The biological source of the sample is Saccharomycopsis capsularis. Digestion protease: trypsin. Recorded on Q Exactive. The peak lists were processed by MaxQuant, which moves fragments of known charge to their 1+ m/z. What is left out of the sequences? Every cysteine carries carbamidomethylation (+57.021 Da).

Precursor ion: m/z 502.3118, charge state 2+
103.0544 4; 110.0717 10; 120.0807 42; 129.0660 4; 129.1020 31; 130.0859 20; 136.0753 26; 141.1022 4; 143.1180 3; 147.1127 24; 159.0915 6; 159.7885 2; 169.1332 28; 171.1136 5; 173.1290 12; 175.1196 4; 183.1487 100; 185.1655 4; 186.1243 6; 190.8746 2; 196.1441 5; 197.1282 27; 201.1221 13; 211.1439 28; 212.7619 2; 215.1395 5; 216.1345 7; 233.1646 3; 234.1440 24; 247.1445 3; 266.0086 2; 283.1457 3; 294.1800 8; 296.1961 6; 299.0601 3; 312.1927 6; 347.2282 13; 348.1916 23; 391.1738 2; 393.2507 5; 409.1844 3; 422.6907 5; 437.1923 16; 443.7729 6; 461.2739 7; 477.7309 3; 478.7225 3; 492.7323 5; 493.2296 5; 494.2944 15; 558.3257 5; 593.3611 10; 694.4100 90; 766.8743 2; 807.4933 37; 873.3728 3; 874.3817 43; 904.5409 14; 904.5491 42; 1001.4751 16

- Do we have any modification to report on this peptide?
  Nope.

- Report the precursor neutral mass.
  Result 1002.609 Da; calc: (m/z − 1.00728) × 2.

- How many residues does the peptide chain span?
  Its length is 9 residues.

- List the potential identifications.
  - VPITVFLSK (0.99)

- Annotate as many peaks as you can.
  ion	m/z
Imm-F	120.0807
y(1)-H2O	129.1020
y(1)-NH3	130.0859
y(1)	147.1127
a(2)	169.1332
TV-CO internal	173.1290
PI-CO internal	183.1487
b(2)	197.1282
TV internal	201.1221
PI internal	211.1439
IT internal	215.1395
y(2)-H2O	216.1345
y(2)	234.1440
VF internal	247.1445
PIT-H2O internal	294.1800
PIT internal	312.1927
y(3)	347.2282
TVF internal	348.1916
b(4)-H2O	393.2507
y(8)-H2O++	443.7729
ITVF internal	461.2739
y(4)	494.2944
PITVF internal	558.3257
y(5)	593.3611
y(6)	694.4100
y(7)	807.4933
y(8)	904.5491

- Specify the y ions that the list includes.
  y1, y2, y3, y4, y5, y6, y7 and y8.

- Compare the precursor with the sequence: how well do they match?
  From the calculated m/z, 502.3130, an error of -2.3 ppm follows.